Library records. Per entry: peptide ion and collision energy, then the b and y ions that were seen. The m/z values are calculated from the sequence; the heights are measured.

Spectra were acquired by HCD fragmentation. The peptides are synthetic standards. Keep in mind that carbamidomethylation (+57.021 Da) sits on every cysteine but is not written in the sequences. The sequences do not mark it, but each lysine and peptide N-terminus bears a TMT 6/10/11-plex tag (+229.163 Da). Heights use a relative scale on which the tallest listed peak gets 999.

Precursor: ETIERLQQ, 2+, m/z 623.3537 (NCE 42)
147.076	422	y1
275.135	98	y2
359.213	676	b1
429.748	802	b5²⁺
460.260	816	b2
486.290	113	b6²⁺
544.320	408	y4
550.319	380	b7²⁺
573.345	999	b3
673.363	127	y5
702.387	859	b4
786.447	267	y6
887.495	577	y7
971.572	113	b6

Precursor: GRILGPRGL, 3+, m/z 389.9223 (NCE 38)
132.102	200	y1
189.123	130	y2
221.642	80	y4²⁺
222.150	719	b2²⁺
250.153	30	y5²⁺
278.692	60	b3²⁺
287.192	120	b1
335.234	80	b4²⁺
345.224	50	y3
363.745	779	b5²⁺
412.271	90	b6²⁺
442.277	250	y4
443.293	70	b2
499.299	999	y5
612.383	340	y6
725.467	100	y7
726.482	40	b5
823.535	10	b6

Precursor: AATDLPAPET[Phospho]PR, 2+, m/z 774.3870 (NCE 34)
175.119	150	y1
272.172	999	y2
301.207	130	b1
372.244	80	b2
473.292	30	b3
588.319	579	b4
679.281	20	y5
701.403	310	b5
798.456	60	b6
869.493	220	b7
960.455	40	y8
1095.588	30	b9

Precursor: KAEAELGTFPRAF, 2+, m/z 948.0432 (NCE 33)
166.086	60	y1
393.224	20	y3
490.277	659	y4
550.839	190	b6²⁺
579.350	390	b7²⁺
587.428	999	b1
629.874	749	b8²⁺
637.346	270	y5
658.465	230	b2
703.408	430	b9²⁺
738.393	100	y6
751.935	30	b10²⁺
787.508	529	b3
795.415	270	y7
829.985	859	b11²⁺
858.545	190	b4
865.504	280	b12²⁺
908.499	829	y8
987.588	709	b5
1037.542	90	y9
1100.672	240	b6
1108.579	490	y10
1157.693	150	b7
1237.621	170	y11
1258.741	280	b8
1308.658	490	y12
1405.809	240	b9

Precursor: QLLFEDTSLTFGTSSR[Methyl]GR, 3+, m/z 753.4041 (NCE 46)
120.081	999	imm(F)
175.119	170	y1
232.140	140	y2
245.148	20	y4²⁺
288.664	30	y5²⁺
358.229	959	b1
367.699	10	y7²⁺
441.233	60	y8²⁺
471.313	939	b2
491.757	30	y9²⁺
548.299	20	y10²⁺
576.321	20	y5
584.397	929	b3
642.339	50	y12²⁺
731.465	290	b4
734.390	30	y7
860.508	110	b5
975.535	180	b6
982.506	20	y9
1076.583	30	b7
1163.615	20	b8

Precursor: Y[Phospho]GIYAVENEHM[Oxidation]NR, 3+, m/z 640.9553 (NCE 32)
175.119	140	y1
287.132	120	y4²⁺
289.162	90	y2
351.653	40	y5²⁺
408.674	130	y6²⁺
436.197	160	y3
473.200	200	b1
522.730	140	y8²⁺
530.221	60	b2
558.249	50	y9²⁺
573.256	260	y4
643.305	739	b3
702.299	90	y5
743.334	50	b10²⁺
806.369	629	b4
816.342	260	y6
877.406	999	b5
945.384	350	y7
976.474	290	b6
1044.453	120	y8
1105.517	90	b7
1348.602	50	b9